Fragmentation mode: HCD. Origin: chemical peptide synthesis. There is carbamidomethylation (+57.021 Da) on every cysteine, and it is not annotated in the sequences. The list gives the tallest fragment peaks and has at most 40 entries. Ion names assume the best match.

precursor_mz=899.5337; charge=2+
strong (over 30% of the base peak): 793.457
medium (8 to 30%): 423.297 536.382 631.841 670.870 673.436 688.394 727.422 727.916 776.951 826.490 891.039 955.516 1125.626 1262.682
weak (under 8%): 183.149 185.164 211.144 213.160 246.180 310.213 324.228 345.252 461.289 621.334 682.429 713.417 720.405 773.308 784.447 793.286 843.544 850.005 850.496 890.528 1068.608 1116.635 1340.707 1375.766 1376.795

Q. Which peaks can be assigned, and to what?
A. 246.180 y(2), 345.252 y(3), 682.429 y(6), 955.516 y(9), 1068.608 y(10), 1125.626 y(11), 1262.682 y(12), 631.841 y(12) 2+, 1375.766 y(13), 688.394 y(13) 2+, 793.457 y(15) 2+, 850.005 y(16) 2+, 213.160 b(2), 310.213 b(3), 423.297 b(4), 536.382 b(5), 673.436 b(6), 843.544 b(8), 1116.635 b(11), 1340.707 b(13), 670.870 b(13) 2+, 727.422 b(14) 2+, 776.951 b(15) 2+, 826.490 b(16) 2+, 784.447 y(15)-H2O 2+, 185.164 a(2), 890.528 precursor-H2O 2+, 183.149 internal-LP-CO, 211.144 internal-LP, 324.228 internal-LPI, 461.289 internal-PILH

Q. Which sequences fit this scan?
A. VLPILHGLGTDSHLVVK, probability 99%